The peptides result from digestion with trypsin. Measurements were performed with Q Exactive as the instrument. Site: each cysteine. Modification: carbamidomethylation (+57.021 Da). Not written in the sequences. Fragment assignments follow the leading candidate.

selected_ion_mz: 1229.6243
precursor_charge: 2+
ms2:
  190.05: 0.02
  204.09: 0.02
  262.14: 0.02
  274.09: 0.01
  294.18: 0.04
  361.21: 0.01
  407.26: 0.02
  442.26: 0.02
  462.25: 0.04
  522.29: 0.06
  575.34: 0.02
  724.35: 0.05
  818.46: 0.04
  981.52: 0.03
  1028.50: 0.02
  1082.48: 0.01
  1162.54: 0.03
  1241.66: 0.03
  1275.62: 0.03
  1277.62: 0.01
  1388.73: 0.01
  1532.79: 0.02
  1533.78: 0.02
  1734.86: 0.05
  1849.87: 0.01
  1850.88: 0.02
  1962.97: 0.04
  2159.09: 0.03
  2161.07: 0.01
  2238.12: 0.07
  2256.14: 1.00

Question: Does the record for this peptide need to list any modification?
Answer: No, none.

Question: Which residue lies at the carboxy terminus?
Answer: Lysine (K).

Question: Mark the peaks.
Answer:
ion	m/z
y2+	262.14
y3+	361.21
y4+	462.25
y5+	575.34
y7+	818.46
y8+	981.52
y10+	1241.66
y11+	1388.73
y13+	1532.79
y15+	1734.86
y16+	1849.87
y17+	1962.97
y19+	2159.09
y20+	2256.14
y20-H2O+	2238.12
internal PPV	294.18
internal PPVL	407.26
internal PPVLD	522.29
y16+ isotope	1850.88

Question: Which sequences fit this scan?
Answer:
  TTPPVLDSDGSFFLYSRLTVDK, near certain

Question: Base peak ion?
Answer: m/z: 2256.14 | Ion: y20+ | Description: the last 20 residues (PPVLDSDGSFFLYSRLTVDK), charge 1+

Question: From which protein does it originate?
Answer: Immunoglobulin heavy constant gamma 4 (IGHG4, P01861), residues 273 to 294.

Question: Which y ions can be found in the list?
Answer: y2, y3, y4, y5, y7, y8, y10, y11, y13, y15, y16, y17, y19 and y20.